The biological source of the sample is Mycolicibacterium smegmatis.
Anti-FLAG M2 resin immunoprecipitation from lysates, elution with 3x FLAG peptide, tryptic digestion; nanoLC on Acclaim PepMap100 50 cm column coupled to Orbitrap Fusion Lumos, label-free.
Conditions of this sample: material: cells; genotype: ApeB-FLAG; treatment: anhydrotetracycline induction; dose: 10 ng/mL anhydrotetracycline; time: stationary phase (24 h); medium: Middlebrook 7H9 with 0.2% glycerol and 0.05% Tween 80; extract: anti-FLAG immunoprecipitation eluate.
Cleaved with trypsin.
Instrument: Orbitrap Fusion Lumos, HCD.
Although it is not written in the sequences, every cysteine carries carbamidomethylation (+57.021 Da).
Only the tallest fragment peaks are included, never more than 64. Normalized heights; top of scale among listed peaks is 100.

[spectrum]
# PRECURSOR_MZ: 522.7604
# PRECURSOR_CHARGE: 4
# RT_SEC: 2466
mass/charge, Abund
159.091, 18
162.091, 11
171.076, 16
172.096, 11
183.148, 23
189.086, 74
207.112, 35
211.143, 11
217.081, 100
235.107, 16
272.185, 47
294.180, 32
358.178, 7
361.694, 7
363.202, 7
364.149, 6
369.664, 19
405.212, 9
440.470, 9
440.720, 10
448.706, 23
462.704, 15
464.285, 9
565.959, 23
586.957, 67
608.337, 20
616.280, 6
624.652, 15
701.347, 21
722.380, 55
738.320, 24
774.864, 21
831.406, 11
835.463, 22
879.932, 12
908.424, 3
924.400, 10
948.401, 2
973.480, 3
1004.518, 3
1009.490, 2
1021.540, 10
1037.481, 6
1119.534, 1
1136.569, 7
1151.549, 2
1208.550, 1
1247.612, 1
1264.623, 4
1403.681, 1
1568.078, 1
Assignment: SELPIM[Oxidation]HQDWLNGKEFK
Probability correct: 98%
Mods: oxidation on M6
Theoretical neutral mass: 2087.0146 Da
Precursor mass error: -1.0 ppm
Backbone bonds with an ion: 12 of 16
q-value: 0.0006
Measured neutral mass: 2087.012 Da
Residues the ladder does not order: S1-E2, G13-E15, F16-K17
Matched peaks: {"294.18": "y2 +FK", "608.34": "y5 +GKE", "722.38": "y6 +N", "361.69": "y6²⁺", "835.46": "y7 +L", "1021.54": "y8 +W", "1136.57": "y9 +D", "1264.62": "y10 +Q", "701.35": "y11²⁺ +H", "774.86": "y12²⁺ +M[Oxidation]", "831.41": "y13²⁺ +I", "879.93": "y14²⁺ +P", "586.96": "y14³⁺", "440.47": "y14⁴⁺", "624.65": "y15³⁺ +L", "217.08": "b2 +SE", "405.21": "y3-H2O", "1004.52": "y8-NH3", "1119.53": "y9-NH3", "1247.61": "y10-NH3", "189.09": "a2", "183.15": "LP-CO internal", "211.14": "LP internal", "358.18": "PIM[Oxidation] internal", "738.32": "PIM[Oxidation]HQD internal", "159.09": "imm(W)", "440.72": "y14⁴⁺ M+1"}